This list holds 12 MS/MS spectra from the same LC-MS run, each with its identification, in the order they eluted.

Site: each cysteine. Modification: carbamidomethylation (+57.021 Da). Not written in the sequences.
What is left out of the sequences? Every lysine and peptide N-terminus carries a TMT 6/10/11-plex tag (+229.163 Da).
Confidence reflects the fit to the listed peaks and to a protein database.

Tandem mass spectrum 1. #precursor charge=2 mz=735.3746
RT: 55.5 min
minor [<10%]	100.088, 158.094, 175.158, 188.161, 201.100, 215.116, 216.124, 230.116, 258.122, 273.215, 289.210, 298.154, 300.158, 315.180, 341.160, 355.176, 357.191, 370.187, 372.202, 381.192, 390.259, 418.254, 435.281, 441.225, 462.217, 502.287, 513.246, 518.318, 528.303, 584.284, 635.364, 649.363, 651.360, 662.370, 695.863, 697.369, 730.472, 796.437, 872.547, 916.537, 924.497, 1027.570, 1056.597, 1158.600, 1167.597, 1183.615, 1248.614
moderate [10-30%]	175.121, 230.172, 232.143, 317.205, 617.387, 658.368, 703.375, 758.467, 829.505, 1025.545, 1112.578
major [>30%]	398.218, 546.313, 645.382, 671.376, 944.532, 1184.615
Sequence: STQVIADM[+15.9949]M[+15.9949]GR (confidence 0.99)
Monoisotopic mass: 1468.7217 Da; Bond coverage: 9 of 10; Protein: Periplasmic binding protein (Dhaf_0343, B8G1N7); Neutral mass: 1468.735 Da
Peak identities:
| m/z | ion |
|---|---|
| 175.121 | y1 |
| 232.143 | y2 |
| 317.205 | b1 |
| 418.254 | b2 |
| 546.313 | b3 |
| 645.382 | b4 |
| 758.467 | b5 |
| 829.505 | b6 |
| 944.532 | b7 |
| 158.094 | y1-NH3 |
| 215.116 | y2-NH3 |
| 315.180 | y3-CH4SO |
| 462.217 | y4-CH4SO |
| 528.303 | b3-H2O |
| 1027.570 | b8-CH4SO |
| 289.210 | a1 |
| 390.259 | a2 |
| 518.318 | a3 |
| 617.387 | a4 |
| 730.472 | a5 |
| 916.537 | a7 |
| 703.375 | precursor-CH4SO^2+ |
| 300.158 | internal IAD |
| 230.172 | intact tag |

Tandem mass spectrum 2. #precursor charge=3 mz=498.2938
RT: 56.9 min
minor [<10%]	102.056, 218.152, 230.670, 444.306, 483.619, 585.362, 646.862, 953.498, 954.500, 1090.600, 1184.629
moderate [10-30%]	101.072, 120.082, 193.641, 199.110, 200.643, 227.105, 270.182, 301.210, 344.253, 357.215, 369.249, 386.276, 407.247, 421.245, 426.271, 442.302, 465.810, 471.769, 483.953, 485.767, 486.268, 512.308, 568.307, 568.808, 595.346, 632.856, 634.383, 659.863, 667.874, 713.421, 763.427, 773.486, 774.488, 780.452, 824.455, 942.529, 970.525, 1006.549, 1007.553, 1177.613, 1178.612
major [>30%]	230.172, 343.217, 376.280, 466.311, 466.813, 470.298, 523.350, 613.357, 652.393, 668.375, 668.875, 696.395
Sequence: RTPEQEFK (confidence 0.99)
Monoisotopic mass: 1491.8451 Da; Bond coverage: 6 of 7; Protein: Phenylalanine--tRNA ligase beta subunit (pheT, B8G0L9); Neutral mass: 1491.860 Da
Peak identities:
| m/z | ion |
|---|---|
| 376.280 | y1 |
| 523.350 | y2 |
| 652.393 | y3 |
| 780.452 | y4 |
| 1006.549 | y6 |
| 386.276 | b1 |
| 193.641 | b1^2+ |
| 713.421 | b4 |
| 357.215 | b4^2+ |
| 421.245 | b5^2+ |
| 970.525 | b6 |
| 485.767 | b6^2+ |
| 634.383 | y3-H2O |
| 763.427 | y4-NH3 |
| 470.298 | b2-NH3 |
| 696.395 | b4-NH3 |
| 824.455 | b5-NH3 |
| 953.498 | b6-NH3 |
| 942.529 | a6 |
| 101.072 | imm(Q) |
| 102.056 | imm(E) |
| 120.082 | imm(F) |
| 230.172 | intact tag |
| 486.268 | b6^2+ M+1 |
| 954.500 | b6-NH3 M+1 |
| 1007.553 | y6 M+1 |

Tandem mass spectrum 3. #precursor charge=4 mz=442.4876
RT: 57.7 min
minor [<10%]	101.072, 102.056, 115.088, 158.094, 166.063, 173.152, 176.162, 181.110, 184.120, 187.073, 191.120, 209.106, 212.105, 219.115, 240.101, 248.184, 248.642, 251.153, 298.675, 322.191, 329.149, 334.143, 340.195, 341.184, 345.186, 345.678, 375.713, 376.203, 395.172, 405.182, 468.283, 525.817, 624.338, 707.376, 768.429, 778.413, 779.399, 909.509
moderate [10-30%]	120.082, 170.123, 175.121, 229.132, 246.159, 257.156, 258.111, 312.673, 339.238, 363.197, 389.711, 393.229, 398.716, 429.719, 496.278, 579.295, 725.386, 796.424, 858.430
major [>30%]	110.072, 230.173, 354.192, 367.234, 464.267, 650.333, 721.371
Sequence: HEQTAIHAADAFAR (confidence 0.99)
Monoisotopic mass: 1765.9063 Da; Bond coverage: 13 of 13; Protein: Acetolactate synthase (Dhaf_2482, B8FU96); Neutral mass: 1765.921 Da
Peak identities:
| m/z | ion |
|---|---|
| 175.121 | y1 |
| 246.159 | y2 |
| 393.229 | y3 |
| 464.267 | y4 |
| 579.295 | y5 |
| 650.333 | y6 |
| 721.371 | y7 |
| 858.430 | y8 |
| 429.719 | y8^2+ |
| 367.234 | b1 |
| 184.120 | b1^2+ |
| 496.278 | b2 |
| 248.642 | b2^2+ |
| 624.338 | b3 |
| 312.673 | b3^2+ |
| 725.386 | b4 |
| 363.197 | b4^2+ |
| 796.424 | b5 |
| 398.716 | b5^2+ |
| 909.509 | b6 |
| 158.094 | y1-NH3 |
| 229.132 | y2-NH3 |
| 376.203 | y3-NH3 |
| 707.376 | b4-H2O |
| 354.192 | b4-H2O^2+ |
| 778.413 | b5-H2O |
| 779.399 | b5-NH3 |
| 389.711 | b5-H2O^2+ |
| 339.238 | a1 |
| 468.283 | a2 |
| 768.429 | a5 |
| 181.110 | internal HA-CO |
| 187.073 | internal AD |
| 191.120 | internal AF-CO |
| 209.106 | internal HA |
| 219.115 | internal AF |
| 240.101 | internal EQ-H2O |
| 251.153 | internal IH |
| 258.111 | internal EQ |
| 322.191 | internal AIH |
| 329.149 | internal AADA |
| 334.143 | internal DAF |
| 395.172 | internal HAAD |
| 405.182 | internal ADAF |
| 101.072 | imm(Q) |
| 102.056 | imm(E) |
| 110.072 | imm(H) |
| 120.082 | imm(F) |
| 230.173 | intact tag |

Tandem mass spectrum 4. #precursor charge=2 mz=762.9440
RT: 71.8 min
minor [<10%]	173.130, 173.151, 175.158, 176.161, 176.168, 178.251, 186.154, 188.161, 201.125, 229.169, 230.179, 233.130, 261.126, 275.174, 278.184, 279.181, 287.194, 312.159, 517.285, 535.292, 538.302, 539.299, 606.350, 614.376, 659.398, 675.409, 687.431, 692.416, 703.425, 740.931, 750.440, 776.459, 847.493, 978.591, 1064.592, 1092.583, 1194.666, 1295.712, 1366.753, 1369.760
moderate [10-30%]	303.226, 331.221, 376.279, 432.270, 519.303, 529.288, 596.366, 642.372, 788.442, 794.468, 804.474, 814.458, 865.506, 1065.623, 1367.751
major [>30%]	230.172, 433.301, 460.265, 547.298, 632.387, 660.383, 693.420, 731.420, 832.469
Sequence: TESIATPYGK (confidence 0.99)
Monoisotopic mass: 1523.8601 Da; Bond coverage: 9 of 9; Protein: Probable 6-oxopurine nucleoside phosphorylase (Dhaf_3766, B8FRM2); Neutral mass: 1523.873 Da
Peak identities:
| m/z | ion |
|---|---|
| 376.279 | y1 |
| 433.301 | y2 |
| 596.366 | y3 |
| 693.420 | y4 |
| 794.468 | y5 |
| 865.506 | y6 |
| 978.591 | y7 |
| 1065.623 | y8 |
| 1194.666 | y9 |
| 331.221 | b1 |
| 460.265 | b2 |
| 547.298 | b3 |
| 660.383 | b4 |
| 731.420 | b5 |
| 832.469 | b6 |
| 1092.583 | b8 |
| 675.409 | y4-H2O |
| 776.459 | y5-H2O |
| 847.493 | y6-H2O |
| 529.288 | b3-H2O |
| 642.372 | b4-H2O |
| 814.458 | b6-H2O |
| 303.226 | a1 |
| 432.270 | a2 |
| 519.303 | a3 |
| 632.387 | a4 |
| 703.425 | a5 |
| 804.474 | a6 |
| 1064.592 | a8 |
| 173.130 | internal SI-CO |
| 201.125 | internal SI |
| 233.130 | internal PY-CO |
| 261.126 | internal PY |
| 230.172 | intact tag |

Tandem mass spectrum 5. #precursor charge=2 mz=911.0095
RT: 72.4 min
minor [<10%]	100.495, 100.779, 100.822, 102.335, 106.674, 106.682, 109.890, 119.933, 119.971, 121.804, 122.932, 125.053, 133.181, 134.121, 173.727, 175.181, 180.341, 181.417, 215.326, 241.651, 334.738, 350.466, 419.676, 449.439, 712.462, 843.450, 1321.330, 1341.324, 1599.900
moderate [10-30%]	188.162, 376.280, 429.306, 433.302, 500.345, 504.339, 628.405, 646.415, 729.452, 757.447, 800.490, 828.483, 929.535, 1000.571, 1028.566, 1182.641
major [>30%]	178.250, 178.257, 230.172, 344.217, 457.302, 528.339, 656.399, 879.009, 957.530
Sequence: GGLAQTAEAM[+15.9949]AAAGK (confidence 0.99)
Monoisotopic mass: 1819.9868 Da; Bond coverage: 12 of 14; Protein: DoxX family protein (Dhaf_1362, B8G2A0); Neutral mass: 1820.004 Da
Peak identities:
| m/z | ion |
|---|---|
| 376.280 | y1 |
| 433.302 | y2 |
| 504.339 | y3 |
| 646.415 | y5 |
| 344.217 | b2 |
| 457.302 | b3 |
| 528.339 | b4 |
| 656.399 | b5 |
| 757.447 | b6 |
| 828.483 | b7 |
| 957.530 | b8 |
| 1028.566 | b9 |
| 1182.641 | b11-CH4SO |
| 429.306 | a3 |
| 500.345 | a4 |
| 628.405 | a5 |
| 729.452 | a6 |
| 800.490 | a7 |
| 929.535 | a8 |
| 1000.571 | a9 |
| 879.009 | precursor-CH4SO^2+ |
| 230.172 | intact tag |

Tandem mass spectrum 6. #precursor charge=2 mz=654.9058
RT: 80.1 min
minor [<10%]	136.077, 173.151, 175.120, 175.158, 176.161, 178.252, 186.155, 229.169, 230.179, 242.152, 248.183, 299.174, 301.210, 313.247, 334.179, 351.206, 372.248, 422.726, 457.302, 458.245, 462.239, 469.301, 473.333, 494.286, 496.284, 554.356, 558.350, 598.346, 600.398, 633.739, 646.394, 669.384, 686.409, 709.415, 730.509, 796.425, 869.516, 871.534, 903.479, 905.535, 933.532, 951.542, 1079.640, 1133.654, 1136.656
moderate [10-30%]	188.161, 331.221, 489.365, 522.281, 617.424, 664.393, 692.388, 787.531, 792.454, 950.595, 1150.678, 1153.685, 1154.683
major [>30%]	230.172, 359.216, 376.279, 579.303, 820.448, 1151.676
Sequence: EYGLQIK (confidence 0.99)
Monoisotopic mass: 1307.7855 Da; Bond coverage: 6 of 6; Protein: histidine kinase (Dhaf_1339, B8G277); Neutral mass: 1307.797 Da
Peak identities:
| m/z | ion |
|---|---|
| 376.279 | y1 |
| 489.365 | y2 |
| 617.424 | y3 |
| 730.509 | y4 |
| 787.531 | y5 |
| 950.595 | y6 |
| 359.216 | b1 |
| 522.281 | b2 |
| 579.303 | b3 |
| 692.388 | b4 |
| 820.448 | b5 |
| 933.532 | b6 |
| 600.398 | y3-NH3 |
| 331.221 | a1 |
| 494.286 | a2 |
| 664.393 | a4 |
| 792.454 | a5 |
| 905.535 | a6 |
| 646.394 | precursor-NH3^2+ |
| 242.152 | internal LQ |
| 299.174 | internal GLQ |
| 334.179 | internal YGL |
| 462.239 | internal YGLQ |
| 136.077 | imm(Y) |
| 230.172 | intact tag |

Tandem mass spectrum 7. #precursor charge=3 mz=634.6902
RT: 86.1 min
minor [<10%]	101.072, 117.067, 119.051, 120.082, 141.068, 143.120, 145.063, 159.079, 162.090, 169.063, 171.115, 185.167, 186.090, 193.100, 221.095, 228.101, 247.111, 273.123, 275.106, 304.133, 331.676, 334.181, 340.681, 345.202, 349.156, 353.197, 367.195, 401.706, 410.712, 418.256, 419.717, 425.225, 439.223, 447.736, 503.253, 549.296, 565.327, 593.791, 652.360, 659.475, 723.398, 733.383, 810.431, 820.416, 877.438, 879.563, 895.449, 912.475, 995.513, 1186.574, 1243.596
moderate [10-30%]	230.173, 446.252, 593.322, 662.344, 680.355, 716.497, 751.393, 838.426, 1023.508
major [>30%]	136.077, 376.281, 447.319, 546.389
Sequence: DTFSASGQYGLVAK (confidence 0.99)
Monoisotopic mass: 1901.0300 Da; Bond coverage: 13 of 13; Protein: Major membrane immunogen, membrane-anchored lipoprotein (Dhaf_1503, B8FP30); Neutral mass: 1901.049 Da
Peak identities:
| m/z | ion |
|---|---|
| 376.281 | y1 |
| 447.319 | y2 |
| 546.389 | y3 |
| 659.475 | y4 |
| 716.497 | y5 |
| 879.563 | y6 |
| 345.202 | b1 |
| 446.252 | b2 |
| 593.322 | b3 |
| 680.355 | b4 |
| 751.393 | b5 |
| 838.426 | b6 |
| 895.449 | b7 |
| 1023.508 | b8 |
| 1186.574 | b9 |
| 1243.596 | b10 |
| 662.344 | b4-H2O |
| 733.383 | b5-H2O |
| 820.416 | b6-H2O |
| 877.438 | b7-H2O |
| 418.256 | a2 |
| 565.327 | a3 |
| 652.360 | a4 |
| 723.398 | a5 |
| 810.431 | a6 |
| 995.513 | a8 |
| 117.067 | internal SG-CO |
| 141.068 | internal SA-H2O |
| 143.120 | internal GL-CO |
| 145.063 | internal SG |
| 159.079 | internal SA |
| 171.115 | internal GL |
| 186.090 | internal GQ |
| 193.100 | internal YG-CO |
| 221.095 | internal YG |
| 273.123 | internal SGQ |
| 334.181 | internal YGL |
| 349.156 | internal GQY |
| 101.072 | imm(Q) |
| 120.082 | imm(F) |
| 136.077 | imm(Y) |
| 230.173 | intact tag |

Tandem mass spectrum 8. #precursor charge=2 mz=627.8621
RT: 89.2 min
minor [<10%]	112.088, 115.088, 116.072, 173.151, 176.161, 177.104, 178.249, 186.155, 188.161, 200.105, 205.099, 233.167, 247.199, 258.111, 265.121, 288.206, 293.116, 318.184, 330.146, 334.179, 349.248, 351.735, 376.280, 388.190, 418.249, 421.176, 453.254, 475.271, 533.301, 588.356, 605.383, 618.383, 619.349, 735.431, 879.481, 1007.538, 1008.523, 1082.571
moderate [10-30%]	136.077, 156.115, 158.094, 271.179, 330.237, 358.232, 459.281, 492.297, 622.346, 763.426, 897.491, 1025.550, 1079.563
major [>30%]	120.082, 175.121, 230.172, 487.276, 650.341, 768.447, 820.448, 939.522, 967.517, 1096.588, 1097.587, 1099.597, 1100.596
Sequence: QEYLGFIR (confidence 0.99)
Monoisotopic mass: 1253.6971 Da; Bond coverage: 7 of 7; Protein: Uncharacterized protein (Dhaf_2753, B8FWG6); Neutral mass: 1253.710 Da
Peak identities:
| m/z | ion |
|---|---|
| 175.121 | y1 |
| 288.206 | y2 |
| 492.297 | y4 |
| 605.383 | y5 |
| 768.447 | y6 |
| 897.491 | y7 |
| 358.232 | b1 |
| 487.276 | b2 |
| 650.341 | b3 |
| 763.426 | b4 |
| 820.448 | b5 |
| 967.517 | b6 |
| 158.094 | y1-NH3 |
| 271.179 | y2-NH3 |
| 418.249 | y3-NH3 |
| 475.271 | y4-NH3 |
| 588.356 | y5-NH3 |
| 879.481 | y7-H2O |
| 330.237 | a1 |
| 459.281 | a2 |
| 622.346 | a3 |
| 735.431 | a4 |
| 939.522 | a6 |
| 619.349 | precursor-NH3^2+ |
| 177.104 | internal GF-CO |
| 205.099 | internal GF |
| 265.121 | internal EY-CO |
| 293.116 | internal EY |
| 318.184 | internal LGF |
| 334.179 | internal YLG |
| 112.088 | imm(R-NH3) |
| 120.082 | imm(F) |
| 136.077 | imm(Y) |
| 230.172 | intact tag |

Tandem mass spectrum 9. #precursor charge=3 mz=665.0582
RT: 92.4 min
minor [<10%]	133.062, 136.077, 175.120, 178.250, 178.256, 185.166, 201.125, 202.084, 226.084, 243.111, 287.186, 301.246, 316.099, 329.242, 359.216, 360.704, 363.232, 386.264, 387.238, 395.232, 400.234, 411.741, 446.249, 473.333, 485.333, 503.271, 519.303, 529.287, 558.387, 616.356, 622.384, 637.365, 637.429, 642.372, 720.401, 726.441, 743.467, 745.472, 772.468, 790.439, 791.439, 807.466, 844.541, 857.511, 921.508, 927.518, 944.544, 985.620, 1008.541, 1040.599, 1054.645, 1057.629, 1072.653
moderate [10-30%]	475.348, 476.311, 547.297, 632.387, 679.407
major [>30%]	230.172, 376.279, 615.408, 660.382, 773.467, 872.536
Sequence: ESTLLVLSNQGM[+15.9949]VK (confidence 0.99)
Monoisotopic mass: 1992.1331 Da; Bond coverage: 13 of 13; Protein: Transcriptional regulator, Crp/Fnr family (Dhaf_3071, B8G033); Neutral mass: 1992.153 Da
Peak identities:
| m/z | ion |
|---|---|
| 376.279 | y1 |
| 475.348 | y2 |
| 622.384 | y3 |
| 679.407 | y4 |
| 807.466 | y5 |
| 921.508 | y6 |
| 1008.541 | y7 |
| 359.216 | b1 |
| 446.249 | b2 |
| 547.297 | b3 |
| 660.382 | b4 |
| 773.467 | b5 |
| 872.536 | b6 |
| 985.620 | b7 |
| 1072.653 | b8 |
| 558.387 | y3-CH4SO |
| 615.408 | y4-CH4SO |
| 743.467 | y5-CH4SO |
| 790.439 | y5-NH3 |
| 857.511 | y6-CH4SO |
| 944.544 | y7-CH4SO |
| 1057.629 | y8-CH4SO |
| 529.287 | b3-H2O |
| 642.372 | b4-H2O |
| 1054.645 | b8-H2O |
| 519.303 | a3 |
| 632.387 | a4 |
| 745.472 | a5 |
| 844.541 | a6 |
| 201.125 | internal LS |
| 202.084 | internal SN |
| 243.111 | internal NQ |
| 230.172 | intact tag |

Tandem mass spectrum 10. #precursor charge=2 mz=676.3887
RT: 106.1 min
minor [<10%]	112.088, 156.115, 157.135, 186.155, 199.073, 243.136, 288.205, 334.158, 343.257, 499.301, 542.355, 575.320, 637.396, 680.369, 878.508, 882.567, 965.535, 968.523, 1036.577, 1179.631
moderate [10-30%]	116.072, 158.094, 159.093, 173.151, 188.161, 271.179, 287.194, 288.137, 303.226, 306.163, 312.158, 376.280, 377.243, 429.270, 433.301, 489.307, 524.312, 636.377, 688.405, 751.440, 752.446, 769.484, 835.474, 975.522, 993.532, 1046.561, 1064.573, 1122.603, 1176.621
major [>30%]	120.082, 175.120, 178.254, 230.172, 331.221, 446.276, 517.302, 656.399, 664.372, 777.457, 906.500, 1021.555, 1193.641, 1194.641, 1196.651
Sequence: TWFLESALR (confidence 0.99)
Monoisotopic mass: 1350.7499 Da; Bond coverage: 8 of 8; Protein: TIGR02678 family protein (Dhaf_2034, B8FRF6); Neutral mass: 1350.763 Da
Peak identities:
| m/z | ion |
|---|---|
| 175.120 | y1 |
| 288.205 | y2 |
| 446.276 | y4 |
| 575.320 | y5 |
| 688.405 | y6 |
| 835.474 | y7 |
| 1021.555 | y8 |
| 331.221 | b1 |
| 517.302 | b2 |
| 664.372 | b3 |
| 777.457 | b4 |
| 906.500 | b5 |
| 993.532 | b6 |
| 1064.573 | b7 |
| 158.094 | y1-NH3 |
| 271.179 | y2-NH3 |
| 975.522 | b6-H2O |
| 1046.561 | b7-H2O |
| 303.226 | a1 |
| 489.307 | a2 |
| 636.377 | a3 |
| 878.508 | a5 |
| 965.535 | a6 |
| 1036.577 | a7 |
| 243.136 | internal LE |
| 306.163 | internal WF-CO |
| 334.158 | internal WF |
| 112.088 | imm(R-NH3) |
| 120.082 | imm(F) |
| 159.093 | imm(W) |
| 230.172 | intact tag |

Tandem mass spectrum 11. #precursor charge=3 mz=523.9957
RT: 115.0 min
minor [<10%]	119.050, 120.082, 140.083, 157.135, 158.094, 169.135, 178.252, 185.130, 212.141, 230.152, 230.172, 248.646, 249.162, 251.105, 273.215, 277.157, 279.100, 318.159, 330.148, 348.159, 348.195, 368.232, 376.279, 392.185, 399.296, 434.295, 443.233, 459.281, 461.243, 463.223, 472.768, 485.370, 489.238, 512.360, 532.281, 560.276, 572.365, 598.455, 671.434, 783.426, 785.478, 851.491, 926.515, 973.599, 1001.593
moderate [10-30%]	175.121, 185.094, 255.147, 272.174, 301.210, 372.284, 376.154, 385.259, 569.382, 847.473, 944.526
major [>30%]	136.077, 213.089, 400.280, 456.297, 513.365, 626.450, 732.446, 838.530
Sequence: AVLLPDYLALPR (confidence 0.99)
Monoisotopic mass: 1568.9493 Da; Bond coverage: 11 of 11; Protein: Peptidase M22 glycoprotease (Dhaf_1391, B8G2C9); Neutral mass: 1568.965 Da
Peak identities:
| m/z | ion |
|---|---|
| 175.121 | y1 |
| 272.174 | y2 |
| 385.259 | y3 |
| 456.297 | y4 |
| 569.382 | y5 |
| 732.446 | y6 |
| 847.473 | y7 |
| 944.526 | y8 |
| 472.768 | y8^2+ |
| 301.210 | b1 |
| 400.280 | b2 |
| 513.365 | b3 |
| 626.450 | b4 |
| 838.530 | b6 |
| 1001.593 | b7 |
| 158.094 | y1-NH3 |
| 255.147 | y2-NH3 |
| 368.232 | y3-NH3 |
| 926.515 | y8-H2O |
| 273.215 | a1 |
| 372.284 | a2 |
| 485.370 | a3 |
| 598.455 | a4 |
| 973.599 | a7 |
| 157.135 | internal LA-CO |
| 185.094 | internal PD-CO |
| 185.130 | internal LA |
| 213.089 | internal PD |
| 249.162 | internal YL-CO |
| 251.105 | internal DY-CO |
| 277.157 | internal YL |
| 279.100 | internal DY |
| 348.195 | internal YLA |
| 376.154 | internal PDY |
| 392.185 | internal DYL |
| 463.223 | internal DYLA |
| 489.238 | internal LPDY |
| 560.276 | internal PDYLA |
| 136.077 | imm(Y) |
| 230.172 | intact tag |

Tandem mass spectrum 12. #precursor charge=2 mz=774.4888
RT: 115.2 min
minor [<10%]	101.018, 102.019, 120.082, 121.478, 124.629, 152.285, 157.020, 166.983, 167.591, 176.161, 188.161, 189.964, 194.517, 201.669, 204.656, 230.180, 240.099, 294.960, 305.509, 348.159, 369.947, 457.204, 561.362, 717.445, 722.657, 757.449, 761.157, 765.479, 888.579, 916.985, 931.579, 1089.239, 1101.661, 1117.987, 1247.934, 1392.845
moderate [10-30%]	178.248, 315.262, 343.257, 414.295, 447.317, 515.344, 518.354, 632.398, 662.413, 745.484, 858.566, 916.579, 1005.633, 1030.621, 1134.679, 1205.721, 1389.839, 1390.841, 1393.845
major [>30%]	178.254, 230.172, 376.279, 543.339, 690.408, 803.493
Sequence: LAEFLINAAK (confidence 0.99)
Monoisotopic mass: 1546.9489 Da; Bond coverage: 9 of 9; Protein: Transcriptional regulator, Crp/Fnr family (Dhaf_3790, B8FRP6); Neutral mass: 1546.963 Da
Peak identities:
| m/z | ion |
|---|---|
| 376.279 | y1 |
| 447.317 | y2 |
| 518.354 | y3 |
| 632.398 | y4 |
| 745.484 | y5 |
| 858.566 | y6 |
| 1005.633 | y7 |
| 1134.679 | y8 |
| 1205.721 | y9 |
| 343.257 | b1 |
| 414.295 | b2 |
| 543.339 | b3 |
| 690.408 | b4 |
| 803.493 | b5 |
| 916.579 | b6 |
| 1030.621 | b7 |
| 1101.661 | b8 |
| 315.262 | a1 |
| 515.344 | a3 |
| 662.413 | a4 |
| 888.579 | a6 |
| 765.479 | precursor-H2O^2+ |
| 348.159 | internal AEF |
| 120.082 | imm(F) |
| 230.172 | intact tag |

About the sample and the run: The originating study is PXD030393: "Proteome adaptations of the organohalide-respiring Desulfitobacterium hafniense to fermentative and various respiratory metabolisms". Sample from Desulfitobacterium hafniense DCB-2. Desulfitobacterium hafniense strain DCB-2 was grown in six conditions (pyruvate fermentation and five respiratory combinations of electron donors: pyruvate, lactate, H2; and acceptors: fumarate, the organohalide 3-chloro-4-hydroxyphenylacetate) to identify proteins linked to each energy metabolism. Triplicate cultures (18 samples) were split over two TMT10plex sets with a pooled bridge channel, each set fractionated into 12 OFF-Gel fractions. Sample details: strain: DCB-2; material: cells; extract: OFF-Gel peptide fraction; fraction: 07. For digestion, trypsin was used. Spectra were recorded on Orbitrap Fusion Lumos using HCD fragmentation.